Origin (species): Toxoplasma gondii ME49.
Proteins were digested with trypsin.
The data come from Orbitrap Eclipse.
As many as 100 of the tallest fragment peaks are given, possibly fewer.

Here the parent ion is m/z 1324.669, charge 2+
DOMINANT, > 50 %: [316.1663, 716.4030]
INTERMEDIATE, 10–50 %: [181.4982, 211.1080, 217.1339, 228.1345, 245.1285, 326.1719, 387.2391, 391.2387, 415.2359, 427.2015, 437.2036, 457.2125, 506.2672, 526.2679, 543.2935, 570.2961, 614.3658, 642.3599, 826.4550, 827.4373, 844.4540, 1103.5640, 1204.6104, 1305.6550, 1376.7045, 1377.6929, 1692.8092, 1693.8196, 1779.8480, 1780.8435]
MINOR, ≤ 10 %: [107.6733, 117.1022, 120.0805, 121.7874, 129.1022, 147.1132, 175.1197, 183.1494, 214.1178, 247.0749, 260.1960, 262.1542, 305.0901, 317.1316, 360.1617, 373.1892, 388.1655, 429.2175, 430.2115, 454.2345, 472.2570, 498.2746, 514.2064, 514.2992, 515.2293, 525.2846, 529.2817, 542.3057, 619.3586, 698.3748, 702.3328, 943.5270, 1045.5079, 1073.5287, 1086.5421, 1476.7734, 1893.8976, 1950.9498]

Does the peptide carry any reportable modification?
Yes, this peptide carries carbamidomethylation on C12 and carbamidomethylation on C17.

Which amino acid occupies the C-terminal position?
Lysine [K].

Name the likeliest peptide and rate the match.
VQPFAVGGLSGC(+57.02)VATTC(+57.02)VQPIDMIK - 99%

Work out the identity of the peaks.
120.0805: F immonium
129.1022: y1-H2O
147.1132: y1
211.1080: b2-NH3
214.1178: int VGG
217.1339: int PF-CO
228.1345: b2
245.1285: int PF
247.0749: int DM
260.1960: y2
305.0901: int SGC(+57.02)
316.1663: int PFA
326.1719: int PID
360.1617: int IDM
373.1892: int QPF
388.1655: int C(+57.02)VQ
391.2387: y3
415.2359: int PFAV
457.2125: int PIDM
472.2570: b4
506.2672: y4
525.2846: b5-H2O
526.2679: b5-NH3
529.2817: int PFAVGG
543.2935: b5
570.2961: int PIDMI
614.3658: a6
619.3586: y5
642.3599: b6
716.4030: y6
826.4550: y7-H2O
827.4373: y7-NH3
844.4540: y7
943.5270: y8
1086.5421: y9-NH3
1103.5640: y9
1204.6104: y10
1305.6550: y11
1376.7045: y12
1692.8092: y15
1693.8196: y15+i
1779.8480: y16
1780.8435: y16+i

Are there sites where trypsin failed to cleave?
Zero missed sites.

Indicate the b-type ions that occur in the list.
b2, b4, b5 and b6.